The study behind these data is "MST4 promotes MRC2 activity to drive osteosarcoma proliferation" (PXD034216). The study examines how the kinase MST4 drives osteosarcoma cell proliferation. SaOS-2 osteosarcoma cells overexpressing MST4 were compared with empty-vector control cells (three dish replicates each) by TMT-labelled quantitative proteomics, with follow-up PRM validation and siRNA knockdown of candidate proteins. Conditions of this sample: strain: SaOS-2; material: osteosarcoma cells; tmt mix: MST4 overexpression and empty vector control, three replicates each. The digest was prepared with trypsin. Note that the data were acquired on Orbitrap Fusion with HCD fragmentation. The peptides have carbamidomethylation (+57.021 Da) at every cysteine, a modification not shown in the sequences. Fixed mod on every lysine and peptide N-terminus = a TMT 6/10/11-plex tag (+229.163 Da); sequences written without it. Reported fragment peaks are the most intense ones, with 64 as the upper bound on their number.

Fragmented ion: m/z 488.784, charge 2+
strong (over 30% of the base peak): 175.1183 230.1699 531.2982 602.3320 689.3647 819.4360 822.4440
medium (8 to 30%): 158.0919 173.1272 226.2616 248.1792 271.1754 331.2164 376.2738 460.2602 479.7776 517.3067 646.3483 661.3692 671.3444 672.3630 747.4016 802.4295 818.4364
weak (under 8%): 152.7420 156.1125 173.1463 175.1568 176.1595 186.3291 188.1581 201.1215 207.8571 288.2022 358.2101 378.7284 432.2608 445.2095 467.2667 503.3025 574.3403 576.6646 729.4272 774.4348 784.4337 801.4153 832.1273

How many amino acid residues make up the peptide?
Number of residues: 7.

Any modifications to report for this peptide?
No, none.

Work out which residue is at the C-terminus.
Arginine (R)

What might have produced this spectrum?
TEAASLR, 98%

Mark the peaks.
y1-NH3 158.0919, internal SL-CO 173.1272, y1 175.1183, internal SL 201.1215, cleaved tag 230.1699, y2-NH3 271.1754, y2 288.2022, b1 331.2164, y3-NH3 358.2101, a2 432.2608, b2 460.2602, precursor-H2O++ 479.7776, a3 503.3025, y5 517.3067, b3 531.2982, a4 574.3403, b4 602.3320, y6 646.3483, a5 661.3692, b5 689.3647, b6-H2O 784.4337

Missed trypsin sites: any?
It has none.

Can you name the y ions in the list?
y1, y2, y5 and y6.

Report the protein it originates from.
Ribosomal RNA-processing protein 7 homolog A (RRP7A, Q9Y3A4), residues 218 to 224; number of other genes with the same peptide: 1.

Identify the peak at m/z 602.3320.
Ion: b4. m/z: 602.3320. Corresponds to the first 4 residues (TEAA), charge 1+.